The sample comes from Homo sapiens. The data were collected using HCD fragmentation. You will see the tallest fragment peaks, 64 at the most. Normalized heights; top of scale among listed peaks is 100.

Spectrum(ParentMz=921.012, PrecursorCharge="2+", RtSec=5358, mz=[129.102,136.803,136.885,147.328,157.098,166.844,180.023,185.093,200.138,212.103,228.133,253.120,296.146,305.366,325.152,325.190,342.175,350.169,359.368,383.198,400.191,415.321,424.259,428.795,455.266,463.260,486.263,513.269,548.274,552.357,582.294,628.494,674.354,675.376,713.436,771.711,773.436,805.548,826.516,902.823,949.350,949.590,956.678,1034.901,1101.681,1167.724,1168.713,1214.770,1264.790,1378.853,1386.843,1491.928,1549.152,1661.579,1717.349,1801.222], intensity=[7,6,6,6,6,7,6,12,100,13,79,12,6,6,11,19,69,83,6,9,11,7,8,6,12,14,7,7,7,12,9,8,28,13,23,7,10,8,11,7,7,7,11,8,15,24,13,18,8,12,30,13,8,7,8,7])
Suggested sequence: NINIGDISIKVPNLPSF
Confidence in the match: fairly high
Modifications: none
Molecular formula: C84H137N21O25
Protein: AP-3 complex subunit sigma-1 (AP3S1, Q92572)
Location: 176-192
Protein's organism: Homo sapiens
Order not fixed by the main ion series: N1-I2, G5-V11, P12-N13, S16-F17
Assigned peaks:
* 157.098 = int. PS-CO
* 185.093 = int. PS
* 200.138 = a2+
* 212.103 = int. PN
* 228.133 = b2+
* 253.120 = y2+
* 325.152 = b3-NH3+
* 325.190 = int. PNL
* 342.175 = b3+
* 350.169 = y3+
* 424.259 = int. VPNL
* 455.266 = b4+
* 463.260 = y4+
* 674.354 = y6+